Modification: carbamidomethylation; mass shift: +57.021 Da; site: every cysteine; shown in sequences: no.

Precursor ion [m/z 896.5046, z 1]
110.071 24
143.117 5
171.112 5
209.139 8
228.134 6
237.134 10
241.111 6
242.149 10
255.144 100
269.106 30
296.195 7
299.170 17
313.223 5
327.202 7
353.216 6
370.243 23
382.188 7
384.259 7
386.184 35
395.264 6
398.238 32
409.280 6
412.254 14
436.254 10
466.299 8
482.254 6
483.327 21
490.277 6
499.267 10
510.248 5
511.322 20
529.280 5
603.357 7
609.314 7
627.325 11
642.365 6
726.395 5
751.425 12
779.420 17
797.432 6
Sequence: GLVGALMHV
ID confidence: 0.99
Modified residues: none
Calculated monoisotopic mass: 895.4950 Da
Backbone bonds with an ion: 7 of 8
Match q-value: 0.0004
Protein: Actin nucleation-promoting factor WAS (WAS, P42768)
Position in protein: 465-473
Fragment ions:
m/z 110.07: Imm-H
m/z 143.12: a2
m/z 171.11: b2
m/z 228.13: internal VGA
m/z 237.13: y2-H2O
m/z 241.11: internal MH-CO
m/z 242.15: internal GAL
m/z 255.14: y2
m/z 269.11: internal MH
m/z 327.20: b4
m/z 370.24: a5
m/z 382.19: internal LMH
m/z 386.18: y3
m/z 398.24: b5
m/z 483.33: a6
m/z 499.27: y4
m/z 511.32: b6
m/z 627.33: y6
m/z 642.37: b7
m/z 726.40: y7
m/z 751.43: a8
m/z 779.42: b8

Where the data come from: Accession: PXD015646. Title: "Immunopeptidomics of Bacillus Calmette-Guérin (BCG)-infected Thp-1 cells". Recorded for this sample: organism: Homo sapiens infected with Mycobacterium bovis BCG; strain: THP-1; material: macrophage-like cells (PMA-differentiated); treatment: infection with BCG-GFP; extract: HLA class I-bound peptides (W6/32 immunoprecipitation); fraction: pooled odd HPLC fractions. Digestion protocol: none (no protease). MS instrument: Orbitrap Fusion Lumos.